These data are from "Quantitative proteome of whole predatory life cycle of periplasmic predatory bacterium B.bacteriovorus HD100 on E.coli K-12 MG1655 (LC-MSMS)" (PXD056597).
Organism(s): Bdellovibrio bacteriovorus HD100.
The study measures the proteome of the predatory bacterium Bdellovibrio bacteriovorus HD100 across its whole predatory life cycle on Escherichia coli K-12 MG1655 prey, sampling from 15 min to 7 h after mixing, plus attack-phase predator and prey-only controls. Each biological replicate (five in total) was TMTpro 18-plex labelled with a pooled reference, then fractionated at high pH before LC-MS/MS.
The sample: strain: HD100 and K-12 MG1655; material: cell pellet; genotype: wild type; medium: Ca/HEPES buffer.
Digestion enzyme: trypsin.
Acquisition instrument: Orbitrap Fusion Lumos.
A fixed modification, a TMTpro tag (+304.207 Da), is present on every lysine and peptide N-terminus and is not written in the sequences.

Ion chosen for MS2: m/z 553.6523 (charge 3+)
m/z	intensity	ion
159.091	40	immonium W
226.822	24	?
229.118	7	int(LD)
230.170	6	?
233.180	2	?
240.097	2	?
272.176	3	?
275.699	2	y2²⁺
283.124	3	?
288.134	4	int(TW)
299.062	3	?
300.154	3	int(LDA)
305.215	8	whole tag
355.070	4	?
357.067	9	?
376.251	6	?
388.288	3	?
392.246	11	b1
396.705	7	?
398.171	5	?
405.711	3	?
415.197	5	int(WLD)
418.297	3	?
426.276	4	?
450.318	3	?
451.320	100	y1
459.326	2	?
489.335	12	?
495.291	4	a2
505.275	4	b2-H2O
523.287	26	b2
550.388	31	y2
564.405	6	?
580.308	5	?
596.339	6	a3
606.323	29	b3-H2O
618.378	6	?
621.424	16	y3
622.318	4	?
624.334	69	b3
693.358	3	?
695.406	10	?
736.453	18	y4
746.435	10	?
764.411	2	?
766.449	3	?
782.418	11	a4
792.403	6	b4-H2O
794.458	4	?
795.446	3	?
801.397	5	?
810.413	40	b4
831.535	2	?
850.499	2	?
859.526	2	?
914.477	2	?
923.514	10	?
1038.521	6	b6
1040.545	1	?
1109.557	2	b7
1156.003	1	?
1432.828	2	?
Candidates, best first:
1) SMTWLDAVK, 99%
Chemical formula: C63[13C]14H125N13[15N]4O20S
Calculated monoisotopic mass: 1657.9359 Da
Share of listed intensity explained: 71%
Bonds covered: 8 of 8
Source protein: Xanthine dehydrogenase, C-terminal subunit (xdhB, Q6MJY2)
Taxon: Bdellovibrio bacteriovorus
Residues whose order the peaks leave open: none